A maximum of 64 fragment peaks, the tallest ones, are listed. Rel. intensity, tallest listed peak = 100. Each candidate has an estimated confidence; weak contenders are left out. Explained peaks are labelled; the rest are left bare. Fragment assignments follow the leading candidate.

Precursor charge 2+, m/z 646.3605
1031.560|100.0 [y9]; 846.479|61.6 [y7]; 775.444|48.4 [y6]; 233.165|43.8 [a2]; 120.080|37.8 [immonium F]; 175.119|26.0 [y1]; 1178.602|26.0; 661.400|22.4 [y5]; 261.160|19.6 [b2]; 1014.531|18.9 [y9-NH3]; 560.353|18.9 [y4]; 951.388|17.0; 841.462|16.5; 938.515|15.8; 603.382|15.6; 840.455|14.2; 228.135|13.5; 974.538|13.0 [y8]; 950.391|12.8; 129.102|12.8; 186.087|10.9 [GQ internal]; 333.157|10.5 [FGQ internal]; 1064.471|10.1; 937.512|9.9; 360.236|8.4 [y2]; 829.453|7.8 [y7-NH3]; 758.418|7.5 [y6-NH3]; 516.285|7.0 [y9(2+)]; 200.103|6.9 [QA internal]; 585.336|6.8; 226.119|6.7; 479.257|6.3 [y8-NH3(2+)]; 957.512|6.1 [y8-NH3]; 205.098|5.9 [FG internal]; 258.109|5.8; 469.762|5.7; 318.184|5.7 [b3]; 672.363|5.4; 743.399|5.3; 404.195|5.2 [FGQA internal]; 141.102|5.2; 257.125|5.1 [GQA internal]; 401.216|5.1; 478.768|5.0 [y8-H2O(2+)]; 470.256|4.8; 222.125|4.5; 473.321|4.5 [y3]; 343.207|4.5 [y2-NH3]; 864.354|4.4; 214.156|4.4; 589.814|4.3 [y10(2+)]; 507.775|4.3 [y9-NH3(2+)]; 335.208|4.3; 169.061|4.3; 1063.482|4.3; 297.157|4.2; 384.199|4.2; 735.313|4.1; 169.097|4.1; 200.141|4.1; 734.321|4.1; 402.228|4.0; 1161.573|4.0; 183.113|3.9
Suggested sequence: IFGQANTSLK[Carbamidomethyl]R - good
Formula: C56H94N18O17
Monoisotopic mass: 1290.7044 Da
Error: +1.6 ppm
Source protein: Long-chain-fatty-acid--CoA ligase 1 (Acsl1, P41216)
Protein positions: 378-388
Species: Mus musculus
Observed mass: 1290.706 Da
Order taken from the database: none

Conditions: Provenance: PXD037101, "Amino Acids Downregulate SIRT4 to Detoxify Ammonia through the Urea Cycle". The analysed material came from Mus musculus. Experimental condition: material: liver; extract: carbamyl-lysine peptide immunoenrichment. Proteolysis was carried out with trypsin. The mass spectrometer used was Orbitrap Fusion Lumos, with HCD as the fragmentation method.